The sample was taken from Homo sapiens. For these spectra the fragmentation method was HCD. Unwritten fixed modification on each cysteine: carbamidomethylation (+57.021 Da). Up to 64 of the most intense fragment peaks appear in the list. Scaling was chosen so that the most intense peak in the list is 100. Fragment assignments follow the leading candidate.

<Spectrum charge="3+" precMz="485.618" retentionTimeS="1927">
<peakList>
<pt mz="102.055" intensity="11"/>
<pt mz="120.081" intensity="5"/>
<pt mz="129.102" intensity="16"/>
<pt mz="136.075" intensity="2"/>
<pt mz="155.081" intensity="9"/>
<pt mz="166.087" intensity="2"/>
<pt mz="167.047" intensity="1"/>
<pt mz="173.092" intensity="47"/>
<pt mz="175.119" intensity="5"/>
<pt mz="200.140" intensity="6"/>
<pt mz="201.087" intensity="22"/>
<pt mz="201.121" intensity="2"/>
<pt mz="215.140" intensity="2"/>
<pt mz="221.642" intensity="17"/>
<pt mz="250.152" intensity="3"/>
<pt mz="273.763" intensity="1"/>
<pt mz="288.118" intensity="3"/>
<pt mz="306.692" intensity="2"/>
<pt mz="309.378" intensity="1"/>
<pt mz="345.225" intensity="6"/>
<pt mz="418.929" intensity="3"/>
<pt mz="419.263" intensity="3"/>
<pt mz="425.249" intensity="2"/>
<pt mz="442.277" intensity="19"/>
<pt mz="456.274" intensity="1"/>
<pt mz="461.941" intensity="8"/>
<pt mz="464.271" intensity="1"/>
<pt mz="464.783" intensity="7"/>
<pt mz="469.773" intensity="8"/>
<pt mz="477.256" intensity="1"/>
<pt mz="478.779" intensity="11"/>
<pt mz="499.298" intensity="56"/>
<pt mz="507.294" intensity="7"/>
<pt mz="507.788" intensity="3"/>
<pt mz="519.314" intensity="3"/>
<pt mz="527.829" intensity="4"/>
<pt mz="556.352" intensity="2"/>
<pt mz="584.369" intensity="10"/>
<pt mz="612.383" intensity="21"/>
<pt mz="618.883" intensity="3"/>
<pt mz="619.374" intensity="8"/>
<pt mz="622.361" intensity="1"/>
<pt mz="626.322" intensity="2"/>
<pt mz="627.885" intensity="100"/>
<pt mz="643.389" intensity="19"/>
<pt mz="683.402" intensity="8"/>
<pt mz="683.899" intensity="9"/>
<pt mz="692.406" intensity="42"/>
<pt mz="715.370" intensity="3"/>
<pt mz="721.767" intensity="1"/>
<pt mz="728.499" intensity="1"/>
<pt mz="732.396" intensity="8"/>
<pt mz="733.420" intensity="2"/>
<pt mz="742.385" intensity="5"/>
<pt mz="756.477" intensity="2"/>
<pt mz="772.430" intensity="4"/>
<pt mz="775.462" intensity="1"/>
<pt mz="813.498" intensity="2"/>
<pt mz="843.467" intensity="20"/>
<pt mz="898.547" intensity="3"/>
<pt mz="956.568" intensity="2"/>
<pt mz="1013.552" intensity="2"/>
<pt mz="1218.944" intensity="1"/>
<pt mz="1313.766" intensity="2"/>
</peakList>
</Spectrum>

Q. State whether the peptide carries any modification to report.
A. No, there is none to report.

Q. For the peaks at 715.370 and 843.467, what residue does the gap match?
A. The distance between the peaks is 128.097, which fits the residue mass of lysine (K), 128.095.

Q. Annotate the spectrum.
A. 627.885 [y12²⁺], 499.298 [y5], 173.092 [a2], 692.406 [y13²⁺], 201.087 [b2], 612.383 [y6], 843.467 [b8], 442.277 [y4], 221.642 [y4²⁺], 102.055 [immonium E], 478.779 [b9²⁺], 584.369 [y11²⁺], 683.899 [y13-NH3²⁺], 155.081 [GP internal], 469.773 [b9-H2O²⁺], 461.941 [y13³⁺], 683.402 [y13-H2O²⁺], 619.374 [y12-NH3²⁺], 507.294 [b10²⁺], 345.225 [y3], 175.119 [y1], 527.829 [y10²⁺], 419.263 [y12³⁺+i], 288.118 [b3], 250.152 [y5²⁺], 618.883 [y12-H2O²⁺], 519.314 [y10-NH3²⁺], 715.370 [b7], 418.929 [y12³⁺], 898.547 [y9], 306.692 [y6²⁺], 201.121 [SI internal], 425.249 [y4-NH3]

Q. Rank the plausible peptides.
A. AESIRTGKLGPGLR (99%)